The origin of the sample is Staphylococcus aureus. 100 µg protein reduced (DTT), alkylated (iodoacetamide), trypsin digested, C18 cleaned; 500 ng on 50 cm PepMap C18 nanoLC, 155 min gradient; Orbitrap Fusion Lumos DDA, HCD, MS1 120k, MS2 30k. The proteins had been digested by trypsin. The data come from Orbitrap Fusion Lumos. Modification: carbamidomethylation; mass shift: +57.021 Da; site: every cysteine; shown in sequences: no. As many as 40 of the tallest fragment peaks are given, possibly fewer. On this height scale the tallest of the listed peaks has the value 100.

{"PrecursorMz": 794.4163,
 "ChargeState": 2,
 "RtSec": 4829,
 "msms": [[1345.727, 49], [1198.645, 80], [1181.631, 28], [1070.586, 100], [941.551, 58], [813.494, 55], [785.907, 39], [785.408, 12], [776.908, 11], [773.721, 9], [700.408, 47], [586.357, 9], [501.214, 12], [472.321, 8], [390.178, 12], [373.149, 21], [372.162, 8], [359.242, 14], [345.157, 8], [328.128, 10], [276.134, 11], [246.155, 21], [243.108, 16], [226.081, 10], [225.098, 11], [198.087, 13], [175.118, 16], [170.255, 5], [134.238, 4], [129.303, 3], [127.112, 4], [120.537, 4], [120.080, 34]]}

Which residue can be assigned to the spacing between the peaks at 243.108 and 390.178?
The distance between the peaks is 147.070, which fits the residue mass of phenylalanine (F), 147.068.

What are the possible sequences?
QNFQEQLNNLIAR, 0.99

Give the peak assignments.
175.118: y1, 246.155: y2, 359.242: y3, 472.321: y4, 586.357: y5, 700.408: y6, 813.494: y7, 941.551: y8, 1070.586: y9, 1198.645: y10, 1345.727: y11, 243.108: b2, 390.178: b3, 1181.631: y10-NH3, 225.098: b2-H2O, 226.081: b2-NH3, 372.162: b3-H2O, 373.149: b3-NH3, 501.214: b4-NH3, 785.408: parent-H2O++, 785.907: parent-NH3++, 276.134: int FQ, 120.080: imm F